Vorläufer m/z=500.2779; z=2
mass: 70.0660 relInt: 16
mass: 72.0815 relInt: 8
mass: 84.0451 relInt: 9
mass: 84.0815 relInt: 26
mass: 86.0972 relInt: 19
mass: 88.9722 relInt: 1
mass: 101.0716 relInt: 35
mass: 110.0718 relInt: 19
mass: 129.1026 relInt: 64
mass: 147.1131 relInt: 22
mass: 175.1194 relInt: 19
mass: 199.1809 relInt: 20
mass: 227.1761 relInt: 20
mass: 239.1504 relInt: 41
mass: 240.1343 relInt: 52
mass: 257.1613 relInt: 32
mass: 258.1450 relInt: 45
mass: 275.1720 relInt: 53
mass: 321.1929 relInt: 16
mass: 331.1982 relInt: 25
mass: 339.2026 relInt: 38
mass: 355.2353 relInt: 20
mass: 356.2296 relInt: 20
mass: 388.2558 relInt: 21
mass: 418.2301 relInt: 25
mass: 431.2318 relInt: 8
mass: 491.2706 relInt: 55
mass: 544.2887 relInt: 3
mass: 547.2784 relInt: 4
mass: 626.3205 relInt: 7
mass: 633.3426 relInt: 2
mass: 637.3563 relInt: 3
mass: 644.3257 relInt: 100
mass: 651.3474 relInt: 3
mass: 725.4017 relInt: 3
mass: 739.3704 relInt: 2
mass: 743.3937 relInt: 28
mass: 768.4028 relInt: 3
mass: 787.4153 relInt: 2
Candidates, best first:
- QKVPESPSK: 99%
PTMs: none | Molecular formula: C43H74N12O15 | Monoisotopic mass: 998.5397 Da | Mass error: +1.6 ppm | Intensity explained: 69% | Bonds covered: 6 of 8 | Source protein: UDP-N-acetylglucosamine transferase subunit ALG13 (Alg13, Q9D8C3) | Protein positions: 435-443 | Taxon: Mus musculus | Precursor neutral mass: 998.541 Da | Order not fixed by the main ion series: Q1-K2, P7-S8
Peak labels:
70.07,Imm-P
72.08,Imm-V
84.05,Imm-E-H2O
84.08,Imm-K-NH3
101.07,a1
129.10,y1-H2O
147.11,y1
239.15,b2-H2O
240.13,b2-NH3
257.16,b2
331.20,y3
339.20,b3-NH3
356.23,b3
418.23,y4
491.27,precursor-H2O++
547.28,y5
626.32,y6-H2O
644.33,y6
651.35,b6-H2O
743.39,y7

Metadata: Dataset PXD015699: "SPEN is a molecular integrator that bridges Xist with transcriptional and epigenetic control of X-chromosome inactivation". Organism: Mus musculus. The sample: material: nuclear extract; extract: GFP-trap immunoprecipitate. Cleaved with trypsin. Spectra were acquired by HCD fragmentation; the instrument was Q Exactive HF-X.